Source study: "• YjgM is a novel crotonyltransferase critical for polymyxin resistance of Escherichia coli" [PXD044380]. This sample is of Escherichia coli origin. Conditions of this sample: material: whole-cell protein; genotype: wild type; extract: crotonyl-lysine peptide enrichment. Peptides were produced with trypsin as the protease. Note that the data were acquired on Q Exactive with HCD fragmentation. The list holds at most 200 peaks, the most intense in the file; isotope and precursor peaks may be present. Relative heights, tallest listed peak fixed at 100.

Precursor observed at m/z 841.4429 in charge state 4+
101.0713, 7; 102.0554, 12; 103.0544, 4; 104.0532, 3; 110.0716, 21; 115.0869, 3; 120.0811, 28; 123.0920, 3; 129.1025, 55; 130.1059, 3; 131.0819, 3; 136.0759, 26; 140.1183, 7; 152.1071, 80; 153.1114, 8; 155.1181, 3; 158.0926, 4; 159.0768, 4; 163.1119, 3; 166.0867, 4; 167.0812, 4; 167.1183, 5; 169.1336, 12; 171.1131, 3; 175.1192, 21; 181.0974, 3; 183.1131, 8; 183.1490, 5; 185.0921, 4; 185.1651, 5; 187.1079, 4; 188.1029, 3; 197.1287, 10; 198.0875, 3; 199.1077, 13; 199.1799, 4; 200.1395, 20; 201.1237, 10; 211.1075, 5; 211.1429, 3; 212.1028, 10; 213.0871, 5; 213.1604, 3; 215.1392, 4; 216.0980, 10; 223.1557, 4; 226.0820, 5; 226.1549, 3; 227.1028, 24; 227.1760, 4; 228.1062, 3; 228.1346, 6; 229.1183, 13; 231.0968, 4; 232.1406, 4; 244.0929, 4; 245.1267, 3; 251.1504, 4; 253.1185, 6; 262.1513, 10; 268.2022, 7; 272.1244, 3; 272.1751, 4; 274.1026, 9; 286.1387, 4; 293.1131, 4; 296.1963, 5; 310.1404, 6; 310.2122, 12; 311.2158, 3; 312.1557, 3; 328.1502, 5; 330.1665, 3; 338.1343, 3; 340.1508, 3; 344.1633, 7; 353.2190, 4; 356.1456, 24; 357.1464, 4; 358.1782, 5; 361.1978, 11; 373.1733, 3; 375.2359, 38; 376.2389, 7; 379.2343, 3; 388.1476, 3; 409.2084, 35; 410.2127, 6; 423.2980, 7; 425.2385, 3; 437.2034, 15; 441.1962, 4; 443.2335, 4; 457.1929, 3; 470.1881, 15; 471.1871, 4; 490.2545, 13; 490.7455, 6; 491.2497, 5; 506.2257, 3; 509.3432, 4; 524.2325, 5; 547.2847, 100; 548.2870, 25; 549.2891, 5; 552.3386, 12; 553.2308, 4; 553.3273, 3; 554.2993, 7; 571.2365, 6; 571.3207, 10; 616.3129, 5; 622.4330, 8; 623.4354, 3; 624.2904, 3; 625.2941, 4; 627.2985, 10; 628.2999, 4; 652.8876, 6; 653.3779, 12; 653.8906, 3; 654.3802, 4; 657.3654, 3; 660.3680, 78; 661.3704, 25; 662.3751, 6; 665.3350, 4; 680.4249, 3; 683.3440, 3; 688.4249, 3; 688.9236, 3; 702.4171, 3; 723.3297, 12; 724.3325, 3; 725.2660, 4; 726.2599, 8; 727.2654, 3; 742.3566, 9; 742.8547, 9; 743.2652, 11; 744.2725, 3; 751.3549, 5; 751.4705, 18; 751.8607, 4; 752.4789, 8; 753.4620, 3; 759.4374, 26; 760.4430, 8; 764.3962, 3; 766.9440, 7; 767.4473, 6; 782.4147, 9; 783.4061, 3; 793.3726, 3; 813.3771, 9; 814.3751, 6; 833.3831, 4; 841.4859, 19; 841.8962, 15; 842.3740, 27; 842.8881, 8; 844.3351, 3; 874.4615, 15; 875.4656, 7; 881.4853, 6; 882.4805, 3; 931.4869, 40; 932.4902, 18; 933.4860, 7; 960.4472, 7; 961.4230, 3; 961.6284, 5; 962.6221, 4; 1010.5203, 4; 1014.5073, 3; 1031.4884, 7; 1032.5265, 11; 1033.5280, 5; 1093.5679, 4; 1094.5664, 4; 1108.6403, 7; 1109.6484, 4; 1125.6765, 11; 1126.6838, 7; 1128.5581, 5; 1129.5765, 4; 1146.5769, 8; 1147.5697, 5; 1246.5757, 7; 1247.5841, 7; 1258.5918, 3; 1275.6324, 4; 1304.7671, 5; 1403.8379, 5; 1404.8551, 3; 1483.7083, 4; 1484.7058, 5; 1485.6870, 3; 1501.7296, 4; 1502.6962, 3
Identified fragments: y1 +R at 175.1192, y2 +S at 262.1513, y3 +L at 375.2359, y5 +GD at 547.2847, y6 +I at 660.3680, y7 +V at 759.4374, y8 +D at 874.4615, y9 +G at 931.4869, y10 +T at 1032.5265, y11 +N at 1146.5769, y14²⁺ +PEE at 751.3549, b2 +AK at 200.1395, b5 +PVL at 509.3432, b6 +L at 622.4330, b7 +E at 751.4705, b10 +PIM(+15.99) at 1108.6403, b11 +K(+68.03) at 1304.7671, b11²⁺ at 652.8876, b12 +V at 1403.8379, b12²⁺ at 702.4171, b13²⁺ +E at 766.9440, y1-NH3 at 158.0926, y2-NH3 at 245.1267, y11-H2O at 1128.5581, y12-NH3 at 1258.5918, y14-H2O at 1483.7083, y14-H2O²⁺ at 742.3566, y14-NH3²⁺ at 742.8547, y15-NH3²⁺ at 793.3726, b2-NH3 at 183.1131, b4-NH3 at 379.2343, internal-GDV at 272.1244, internal-TGD at 274.1026, internal-IGD at 286.1387, internal-ETP-H2O at 310.1404, internal-PVL at 310.2122, internal-VET-H2O at 312.1557, internal-ETP at 328.1502, internal-VET at 330.1665, internal-PEE-H2O at 338.1343, internal-PEE at 356.1456, internal-PIM(+15.99) at 358.1782, internal-TGDV at 373.1733, internal-NTGD at 388.1476, internal-PVLL at 423.2980, internal-K(+68.03)VE at 425.2385, internal-M(+15.99)K(+68.03)V at 443.2335, internal-ETPE at 457.1929, internal-PEEN at 470.1881, internal-PVLLE at 552.3386, internal-PIM(+15.99)K(+68.03) at 554.2993, internal-PEENT at 571.2365, internal-PIM(+15.99)K(+68.03)VE at 782.4147, imm(E) at 102.0554, imm(M) at 104.0532, internal-PVL iso1 at 311.2158, internal-PEE iso1 at 357.1464, y3 iso1 at 376.2389, internal-PEEN iso1 at 471.1871, y5 iso1 at 548.2870, y5 iso2 at 549.2891, b6 iso1 at 623.4354, y6 iso1 at 661.3704, y6 iso2 at 662.3751, y14²⁺ iso1 at 751.8607, b7 iso1 at 752.4789, y7 iso1 at 760.4430, b13²⁺ iso1 at 767.4473, y8 iso1 at 875.4656, y9 iso1 at 932.4902, y9 iso2 at 933.4860, y10 iso1 at 1033.5280, b10 iso1 at 1109.6484, y14-H2O iso1 at 1484.7058
Leading candidate: AKPVLLEPIM(+15.99)K(+68.03)VEVETPEENTGDVIGDLSR
Reliability: confident, 98%
PTMs: oxidation on M10 and crotonylation on K11 | Chemical formula: C147H244N36O51S | Mass error: +2.9 ppm | Explained intensity: 46% | Cleavages seen: 19 of 29 | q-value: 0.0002 | Protein's organism: Escherichia coli | Measured neutral mass: 3361.742 Da | Order not fixed by the main ion series: A1-K2, P3-L5, P8-M10, V14-T16, P17-E19, G26-D27